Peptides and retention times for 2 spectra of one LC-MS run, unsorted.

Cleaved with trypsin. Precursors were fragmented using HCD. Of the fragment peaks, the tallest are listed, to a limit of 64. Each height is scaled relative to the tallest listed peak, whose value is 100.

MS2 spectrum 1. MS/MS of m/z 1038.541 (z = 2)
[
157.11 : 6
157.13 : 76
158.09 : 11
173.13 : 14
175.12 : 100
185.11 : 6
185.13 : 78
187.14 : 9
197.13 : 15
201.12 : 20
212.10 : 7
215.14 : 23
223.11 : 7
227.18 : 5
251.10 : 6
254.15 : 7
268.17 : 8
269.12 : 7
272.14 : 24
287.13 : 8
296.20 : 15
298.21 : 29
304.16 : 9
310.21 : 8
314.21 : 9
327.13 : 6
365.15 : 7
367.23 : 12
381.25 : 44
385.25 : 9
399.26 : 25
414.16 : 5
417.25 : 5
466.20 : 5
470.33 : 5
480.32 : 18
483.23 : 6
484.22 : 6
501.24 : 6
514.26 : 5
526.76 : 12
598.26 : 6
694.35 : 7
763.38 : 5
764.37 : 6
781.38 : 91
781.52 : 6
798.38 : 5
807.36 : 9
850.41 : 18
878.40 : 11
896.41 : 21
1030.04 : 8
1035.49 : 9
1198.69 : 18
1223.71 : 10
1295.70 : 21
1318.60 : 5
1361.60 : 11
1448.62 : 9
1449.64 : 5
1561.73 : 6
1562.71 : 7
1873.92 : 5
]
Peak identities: 157.11 y1-H2O, 157.13 a2, 158.09 y1-NH3, 173.13 int(TV-CO), 175.12 y1, 185.13 b2, 187.14 int(LT-CO), 197.13 int(LT-H2O), 201.12 int(TV), 212.10 int(PN), 215.14 int(LT), 223.11 int(SY-CO), 227.18 int(IL), 251.10 int(SY), 272.14 int(DR), 287.13 y2-NH3, 296.20 int(LTV-H2O), 298.21 b3, 304.16 y2, 314.21 int(LTV), 327.13 int(PND), 365.15 int(SYN), 381.25 b4-H2O, 399.26 b4, 414.16 int(SPND), 417.25 y3, 480.32 b5-H2O, 483.23 int(PNDR), 514.26 y4-NH3, 598.26 int(PNDRN(+0.98)), 694.35 y5, 781.38 y6, 878.40 y7-H2O, 896.41 y7, 1035.49 y8-NH3, 1295.70 b12, 1361.60 y11-NH3, 1561.73 y13-NH3
Suggested sequence: AILTVLSPNDRN(+0.98)SYNLER
Assignment confidence: 0.99
Alternative assignments: none close
RT: 48.1 min

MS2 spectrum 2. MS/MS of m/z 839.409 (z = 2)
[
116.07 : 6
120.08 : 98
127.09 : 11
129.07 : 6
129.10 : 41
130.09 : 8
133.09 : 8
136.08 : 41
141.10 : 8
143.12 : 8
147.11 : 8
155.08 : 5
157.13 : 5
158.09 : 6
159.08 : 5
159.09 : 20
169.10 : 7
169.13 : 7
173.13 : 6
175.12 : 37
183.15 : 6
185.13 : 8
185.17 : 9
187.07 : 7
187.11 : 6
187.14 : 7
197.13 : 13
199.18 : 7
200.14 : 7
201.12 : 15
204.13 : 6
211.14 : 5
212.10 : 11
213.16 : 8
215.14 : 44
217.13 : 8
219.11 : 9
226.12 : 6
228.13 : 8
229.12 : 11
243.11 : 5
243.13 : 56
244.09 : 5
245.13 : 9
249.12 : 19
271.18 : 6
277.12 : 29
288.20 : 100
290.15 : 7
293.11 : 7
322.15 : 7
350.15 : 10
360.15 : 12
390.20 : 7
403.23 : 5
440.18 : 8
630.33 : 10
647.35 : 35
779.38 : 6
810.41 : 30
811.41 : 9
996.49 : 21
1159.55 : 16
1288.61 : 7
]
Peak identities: 120.08 imm F, 136.08 imm Y, 158.09 y1-NH3, 159.09 imm W, 175.12 y1, 201.12 int(DL-CO), 215.14 a2, 217.13 int(PF-CO), 229.12 int(DL), 243.13 b2, 245.13 int(PF), 249.12 int(EF-CO), 271.18 y2-NH3, 277.12 int(EF), 288.20 y2, 293.11 int(EY), 322.15 int(YW-CO), 350.15 int(YW), 360.15 int(PFD), 390.20 b3, 403.23 y3, 440.18 int(FEY), 630.33 y5-NH3, 647.35 y5, 810.41 y6, 996.49 y7, 1159.55 y8, 1288.61 y9
Suggested sequence: LEFEYWYPFDLR
Assignment confidence: 0.90
Alternative assignments: none close
RT: 71.3 min